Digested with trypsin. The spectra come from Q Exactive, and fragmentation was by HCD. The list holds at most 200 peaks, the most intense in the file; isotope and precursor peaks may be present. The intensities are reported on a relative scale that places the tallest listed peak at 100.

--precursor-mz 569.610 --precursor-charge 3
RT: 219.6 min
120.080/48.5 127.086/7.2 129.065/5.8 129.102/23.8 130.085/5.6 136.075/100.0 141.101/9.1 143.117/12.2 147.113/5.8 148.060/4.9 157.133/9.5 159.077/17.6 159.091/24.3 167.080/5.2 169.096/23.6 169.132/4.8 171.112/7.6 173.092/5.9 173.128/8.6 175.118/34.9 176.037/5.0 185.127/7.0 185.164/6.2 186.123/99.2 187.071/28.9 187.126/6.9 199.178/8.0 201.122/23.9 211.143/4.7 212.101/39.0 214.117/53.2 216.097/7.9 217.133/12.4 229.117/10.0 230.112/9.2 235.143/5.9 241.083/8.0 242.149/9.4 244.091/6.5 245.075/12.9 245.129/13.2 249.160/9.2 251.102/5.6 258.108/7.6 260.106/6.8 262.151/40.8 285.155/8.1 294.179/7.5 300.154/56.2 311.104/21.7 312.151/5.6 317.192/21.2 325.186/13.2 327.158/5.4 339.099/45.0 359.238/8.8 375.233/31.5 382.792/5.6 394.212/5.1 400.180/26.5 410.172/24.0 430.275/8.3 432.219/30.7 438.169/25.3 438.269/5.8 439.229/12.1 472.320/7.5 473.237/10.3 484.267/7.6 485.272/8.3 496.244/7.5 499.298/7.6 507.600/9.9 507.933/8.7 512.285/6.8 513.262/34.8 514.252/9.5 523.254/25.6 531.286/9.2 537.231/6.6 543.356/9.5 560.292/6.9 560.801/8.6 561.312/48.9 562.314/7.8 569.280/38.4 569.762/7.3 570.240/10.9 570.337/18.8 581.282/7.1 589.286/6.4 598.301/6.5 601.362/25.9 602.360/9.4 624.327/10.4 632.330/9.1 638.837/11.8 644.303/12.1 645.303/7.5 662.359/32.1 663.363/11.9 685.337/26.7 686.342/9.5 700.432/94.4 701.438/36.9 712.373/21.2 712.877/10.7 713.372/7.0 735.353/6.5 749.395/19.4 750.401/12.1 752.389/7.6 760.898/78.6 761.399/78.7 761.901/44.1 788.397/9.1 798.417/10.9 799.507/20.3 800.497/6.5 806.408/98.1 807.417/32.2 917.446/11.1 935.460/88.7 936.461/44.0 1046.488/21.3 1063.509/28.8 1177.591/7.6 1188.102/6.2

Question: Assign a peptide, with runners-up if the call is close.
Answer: NVADLMQEGSTWLSR
Certainty: almost certain

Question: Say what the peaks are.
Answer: 175.118 = y1, 262.151 = y2, 375.233 = y3, 561.312 = y4, 662.359 = y5, 749.395 = y6, 806.408 = y7, 935.460 = y8, 1063.509 = y9, 214.117 = b2, 285.155 = b3, 400.180 = b4, 513.262 = b5, 644.303 = b6, 788.397 = y7-H2O, 917.446 = y8-H2O, 1046.488 = y9-NH3, 523.254 = y9-H2O^2, 496.244 = b5-NH3, 186.123 = a2, 485.272 = a5, 300.154 = ADL internal, 159.091 = Imm-W, 187.126 = a2+i, 562.314 = y4+i, 645.303 = b6+i, 663.363 = y5+i, 750.401 = y6+i, 807.417 = y7+i, 936.461 = y8+i

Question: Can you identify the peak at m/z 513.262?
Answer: The ion at m/z 513.262 is b5, corresponding to the first 5 residues (NVADL), charge 1+.

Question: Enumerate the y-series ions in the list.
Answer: y1, y2, y3, y4, y5, y6, y7, y8 and y9.